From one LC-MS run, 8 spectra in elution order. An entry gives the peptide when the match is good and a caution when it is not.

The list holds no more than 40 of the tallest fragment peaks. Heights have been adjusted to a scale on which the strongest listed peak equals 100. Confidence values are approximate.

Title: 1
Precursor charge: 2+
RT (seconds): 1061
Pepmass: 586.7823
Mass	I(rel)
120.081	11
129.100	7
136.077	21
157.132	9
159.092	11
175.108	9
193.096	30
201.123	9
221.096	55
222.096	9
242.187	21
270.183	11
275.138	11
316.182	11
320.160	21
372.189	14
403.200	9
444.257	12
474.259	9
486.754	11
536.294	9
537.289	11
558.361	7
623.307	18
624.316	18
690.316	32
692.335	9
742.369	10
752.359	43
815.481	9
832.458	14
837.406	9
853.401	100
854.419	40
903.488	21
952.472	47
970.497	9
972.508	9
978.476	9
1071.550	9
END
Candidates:
1. GYVTESDFVR | strong
Fragment annotation: 853.401 -> y7 | 221.096 -> b2 | 952.472 -> y8 | 752.359 -> y6 | 193.096 -> a2 | 136.077 -> imm. Y | 320.160 -> b3 | 623.307 -> y5 | 120.081 -> imm. F | 201.123 -> int. VT | 403.200 -> b4-H2O

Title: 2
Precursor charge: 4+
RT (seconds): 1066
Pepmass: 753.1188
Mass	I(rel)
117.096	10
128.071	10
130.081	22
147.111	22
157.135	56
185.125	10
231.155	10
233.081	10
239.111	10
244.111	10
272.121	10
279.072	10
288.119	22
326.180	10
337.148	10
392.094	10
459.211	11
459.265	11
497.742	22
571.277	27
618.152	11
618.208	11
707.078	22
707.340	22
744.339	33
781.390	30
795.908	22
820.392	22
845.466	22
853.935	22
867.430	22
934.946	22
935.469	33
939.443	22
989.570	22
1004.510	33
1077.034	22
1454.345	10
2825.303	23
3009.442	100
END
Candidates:
1. AIYDHKEHFYDQANVELNRNEIYK | strong
Fragment annotation: 157.135 -> a2 | 571.277 -> b9++ | 2825.303 -> y22 | 147.111 -> y1 | 497.742 -> b8++ | 707.078 -> y22++++ | 795.908 -> y13++ | 934.946 -> y15++ | 1077.034 -> y17++ | 185.125 -> b2

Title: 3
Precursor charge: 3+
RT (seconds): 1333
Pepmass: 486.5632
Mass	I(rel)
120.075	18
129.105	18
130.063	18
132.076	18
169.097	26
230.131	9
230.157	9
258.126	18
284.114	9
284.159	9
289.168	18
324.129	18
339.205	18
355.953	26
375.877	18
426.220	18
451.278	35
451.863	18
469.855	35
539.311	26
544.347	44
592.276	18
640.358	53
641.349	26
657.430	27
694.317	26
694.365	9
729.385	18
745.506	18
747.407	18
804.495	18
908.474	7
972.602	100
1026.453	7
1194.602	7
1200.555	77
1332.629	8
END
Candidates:
1. AWDC[+57.0215]WVTLHNR | strong
Fragment annotation: 1200.555 -> y9 | 640.358 -> y5 | 539.311 -> y4 | 258.126 -> b2 | 289.168 -> y2 | 426.220 -> y3 | 592.276 -> y9-NH3++ | 230.131 -> a2 | 908.474 -> y7-NH3

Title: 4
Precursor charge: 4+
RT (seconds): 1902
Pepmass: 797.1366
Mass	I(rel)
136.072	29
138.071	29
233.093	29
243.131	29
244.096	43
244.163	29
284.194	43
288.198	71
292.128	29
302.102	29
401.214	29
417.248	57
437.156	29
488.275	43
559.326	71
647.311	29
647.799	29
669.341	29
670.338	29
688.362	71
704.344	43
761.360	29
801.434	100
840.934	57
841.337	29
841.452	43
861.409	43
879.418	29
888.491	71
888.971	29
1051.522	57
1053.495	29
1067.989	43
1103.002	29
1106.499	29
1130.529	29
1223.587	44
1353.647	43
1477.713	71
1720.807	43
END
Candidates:
1. KAVEEHGQDIDALANELEGDYSLEAAEIR | strong
Fragment annotation: 801.434 -> y7 | 288.198 -> y2 | 559.326 -> y5 | 688.362 -> y6 | 888.491 -> y8 | 1477.713 -> b14 | 417.248 -> y3 | 1051.522 -> y9 | 1223.587 -> y11 | 861.409 -> b8-H2O | 488.275 -> y4 | 1067.989 -> b20++ | 1720.807 -> b16 | 136.072 -> imm. Y | 243.131 -> int. EL | 647.311 -> b12++ | 670.338 -> y6-H2O | 879.418 -> b8

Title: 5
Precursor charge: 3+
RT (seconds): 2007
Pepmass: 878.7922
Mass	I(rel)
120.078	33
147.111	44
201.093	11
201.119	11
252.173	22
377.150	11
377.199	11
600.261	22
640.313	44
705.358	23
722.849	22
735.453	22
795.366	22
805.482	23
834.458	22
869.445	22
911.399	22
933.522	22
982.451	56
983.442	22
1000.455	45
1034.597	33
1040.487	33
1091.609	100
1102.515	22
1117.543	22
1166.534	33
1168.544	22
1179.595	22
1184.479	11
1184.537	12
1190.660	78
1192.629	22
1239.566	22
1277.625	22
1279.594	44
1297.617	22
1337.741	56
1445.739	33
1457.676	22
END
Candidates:
1. TIMHNTSGSAPSLFVGTQAFEVLVK | strong
Fragment annotation: 1091.609 -> y10 | 1190.660 -> y11 | 1337.741 -> y12 | 982.451 -> b10-H2O | 1000.455 -> b10 | 147.111 -> y1 | 640.313 -> b13-H2O++ | 1279.594 -> b13-H2O | 120.078 -> imm. F | 1034.597 -> y9 | 1166.534 -> b12-H2O | 805.482 -> y7 | 722.849 -> b14++ | 911.399 -> b9-H2O | 933.522 -> y8 | 983.442 -> b10-NH3 | 1297.617 -> b13 | 1184.537 -> b12

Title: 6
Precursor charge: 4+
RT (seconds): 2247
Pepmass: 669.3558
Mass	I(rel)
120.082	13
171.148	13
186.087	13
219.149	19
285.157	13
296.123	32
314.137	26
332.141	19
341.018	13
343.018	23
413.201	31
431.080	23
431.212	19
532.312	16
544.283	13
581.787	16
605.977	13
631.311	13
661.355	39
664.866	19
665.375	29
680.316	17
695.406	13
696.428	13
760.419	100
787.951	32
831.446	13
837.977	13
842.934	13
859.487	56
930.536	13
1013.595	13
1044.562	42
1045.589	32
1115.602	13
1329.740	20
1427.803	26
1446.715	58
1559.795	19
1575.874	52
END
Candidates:
1. MPSNLHPLQSGIGNIANAVVEGLAGSK | strong
Fragment annotation: 760.419 -> y8 | 1446.715 -> b14 | 859.487 -> y9 | 1044.562 -> y11 | 661.355 -> y7 | 1559.795 -> b15 | 680.316 -> b6 | 532.312 -> y6 | 581.787 -> b11++ | 285.157 -> int. IGN | 1115.602 -> y12

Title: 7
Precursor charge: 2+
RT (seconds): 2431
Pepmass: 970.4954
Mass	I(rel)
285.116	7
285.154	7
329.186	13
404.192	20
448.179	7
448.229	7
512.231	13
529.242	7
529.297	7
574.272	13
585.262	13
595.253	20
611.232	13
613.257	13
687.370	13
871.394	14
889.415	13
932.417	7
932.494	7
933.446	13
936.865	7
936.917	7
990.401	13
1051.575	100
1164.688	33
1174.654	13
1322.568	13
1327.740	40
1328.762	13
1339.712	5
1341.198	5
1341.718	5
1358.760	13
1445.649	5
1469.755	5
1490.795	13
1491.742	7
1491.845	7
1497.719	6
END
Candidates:
1. SAGFSYYIPEAYLLFAK | strong
Fragment annotation: 1051.575 -> y9 | 1327.740 -> y11 | 1164.688 -> y10 | 595.253 -> b6-H2O | 871.394 -> b8-H2O | 613.257 -> b6 | 687.370 -> int. PEAYLL | 889.415 -> b8 | 1490.795 -> y12

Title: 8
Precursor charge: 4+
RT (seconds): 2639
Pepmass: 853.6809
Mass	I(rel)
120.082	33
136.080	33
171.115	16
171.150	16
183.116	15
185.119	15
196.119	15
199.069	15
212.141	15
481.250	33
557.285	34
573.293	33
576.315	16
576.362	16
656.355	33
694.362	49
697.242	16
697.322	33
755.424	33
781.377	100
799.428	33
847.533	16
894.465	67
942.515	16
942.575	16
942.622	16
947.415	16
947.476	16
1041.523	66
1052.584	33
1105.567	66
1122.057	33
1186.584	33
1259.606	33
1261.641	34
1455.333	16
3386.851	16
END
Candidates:
1. LKDQSLDTTDAVTKYLEYASQFLSNVGNYK | weak
Fragment annotation: 781.377 -> y7 | 894.465 -> y8 | 1041.523 -> y9 | 694.362 -> y6 | 120.082 -> imm. F | 481.250 -> y4 | 1122.057 -> b20++ | 1259.606 -> b22++ | 947.476 -> y25+++

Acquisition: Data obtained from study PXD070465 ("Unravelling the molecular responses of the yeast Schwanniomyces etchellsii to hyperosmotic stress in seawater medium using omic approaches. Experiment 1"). Schwanniomyces etchellsii was grown in freshwater-based (YPD) or seawater-based (SW-YPD) medium and sampled at different growth stages. Proteomes were compared to find molecular features behind its halotolerance. Sample conditions: organism: Schwanniomyces etchellsii; strain: CECT 11406; material: yeast cells. Proteins were subjected to digestion with trypsin. The mass spectrometer was TripleTOF 6600+.